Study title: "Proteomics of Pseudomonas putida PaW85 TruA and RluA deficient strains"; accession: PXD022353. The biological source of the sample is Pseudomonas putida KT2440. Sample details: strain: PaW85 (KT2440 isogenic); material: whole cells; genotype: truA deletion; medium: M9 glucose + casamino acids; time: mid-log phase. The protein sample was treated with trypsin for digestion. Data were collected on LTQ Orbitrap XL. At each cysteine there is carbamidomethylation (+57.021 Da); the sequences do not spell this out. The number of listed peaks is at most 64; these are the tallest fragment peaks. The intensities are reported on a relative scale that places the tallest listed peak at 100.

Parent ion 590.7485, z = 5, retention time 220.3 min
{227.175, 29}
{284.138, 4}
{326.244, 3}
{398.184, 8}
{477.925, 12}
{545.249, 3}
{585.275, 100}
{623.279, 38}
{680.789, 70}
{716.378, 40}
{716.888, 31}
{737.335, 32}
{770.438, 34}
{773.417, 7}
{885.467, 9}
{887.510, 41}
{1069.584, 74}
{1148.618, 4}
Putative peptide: LIVIKQPIGVTAAITPWNFPAAMITRK
Reliability: 60%
Precursor neutral mass: 2948.706 Da
Marked peaks:
| m/z | ion |
|---|---|
| 227.175 | b2 |
| 326.244 | b3 |
| 398.184 | int. PWN |
| 477.925 | y12^3+ |
| 545.249 | int. PWNF |
| 716.378 | y12^2+ |
| 885.467 | y16-18^2+ |
| 887.510 | y8 |
| 1148.618 | y10 |